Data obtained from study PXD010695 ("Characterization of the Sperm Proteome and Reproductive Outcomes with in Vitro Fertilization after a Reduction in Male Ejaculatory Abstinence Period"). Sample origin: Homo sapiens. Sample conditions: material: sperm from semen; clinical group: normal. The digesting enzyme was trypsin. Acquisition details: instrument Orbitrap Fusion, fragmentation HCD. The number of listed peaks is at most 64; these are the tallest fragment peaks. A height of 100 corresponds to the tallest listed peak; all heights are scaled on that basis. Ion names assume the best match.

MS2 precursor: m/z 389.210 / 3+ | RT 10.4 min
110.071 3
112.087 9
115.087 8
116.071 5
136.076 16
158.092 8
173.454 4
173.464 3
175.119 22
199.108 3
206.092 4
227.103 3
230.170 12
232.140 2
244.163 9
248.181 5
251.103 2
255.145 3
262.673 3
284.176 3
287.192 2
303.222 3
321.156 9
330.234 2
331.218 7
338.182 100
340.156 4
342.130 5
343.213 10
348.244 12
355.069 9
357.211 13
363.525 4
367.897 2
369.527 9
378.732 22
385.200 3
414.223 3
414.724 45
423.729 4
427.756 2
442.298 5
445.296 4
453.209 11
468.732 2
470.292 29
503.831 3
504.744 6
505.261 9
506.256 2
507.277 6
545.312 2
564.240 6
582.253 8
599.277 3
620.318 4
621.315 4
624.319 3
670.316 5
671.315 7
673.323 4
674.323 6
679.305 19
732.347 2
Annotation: y2+ = 338.182; b5++ = 414.724; b2-NH3+ = 470.292; y1+ = 175.119; y5+ = 679.305; imm. Y = 136.076; b4++ = 357.211; tag ion = 230.170; y3+ = 453.209; y2-NH3+ = 321.156; b2++ = 244.163; imm. R-NH3 = 112.087; y4+ = 582.253; y1-NH3+ = 158.092; b1+ = 331.218; y4-H2O+ = 564.240; internal PED = 342.130; y5++ = 340.156; internal PE-CO = 199.108; internal PE = 227.103; a1+ = 303.222; b3-NH3++ = 284.176
Candidate sequences: {"(+229.16)-TRPEDYR": "99%"}
Molecular formula: C47[13C]4H81N14[15N]O16
Monoisotopic mass: 1164.6090 Da
Matched intensity: 63%
Taxon: Homo sapiens